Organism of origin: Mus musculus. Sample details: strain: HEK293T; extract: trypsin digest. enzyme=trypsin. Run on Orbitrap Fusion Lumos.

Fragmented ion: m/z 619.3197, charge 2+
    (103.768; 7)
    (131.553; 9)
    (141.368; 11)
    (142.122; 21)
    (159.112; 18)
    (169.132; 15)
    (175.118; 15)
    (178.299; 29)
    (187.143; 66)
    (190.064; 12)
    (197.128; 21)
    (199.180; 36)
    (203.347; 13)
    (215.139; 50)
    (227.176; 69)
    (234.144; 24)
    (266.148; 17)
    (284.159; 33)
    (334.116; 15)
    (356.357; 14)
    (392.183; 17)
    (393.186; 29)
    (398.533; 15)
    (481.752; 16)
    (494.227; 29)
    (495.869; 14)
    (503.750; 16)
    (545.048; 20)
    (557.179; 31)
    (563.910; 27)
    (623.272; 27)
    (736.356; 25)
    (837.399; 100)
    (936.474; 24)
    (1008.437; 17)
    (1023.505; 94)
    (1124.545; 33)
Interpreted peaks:
| m/z | ion |
|---|---|
| 837.399 | y7 |
| 1023.505 | y9 |
| 187.143 | a2 |
| 215.139 | b2 |
| 1124.545 | y10 |
| 284.159 | b3-H2O |
| 494.227 | y4 |
| 623.272 | y5 |
| 736.356 | y6 |
| 234.144 | y2 |
| 936.474 | y8 |
| 197.128 | b2-H2O |
Top hit: LTSVTLEMESK (0.99)
Calculated mass: 1236.6272 Da | Precursor mass error: -1.9 ppm | Source protein: LEK1 (Cenpf, Q155P7) | Species: Mus musculus | Precursor neutral mass: 1236.625 Da | Residues whose order the peaks leave open: M8-E9, S10-K11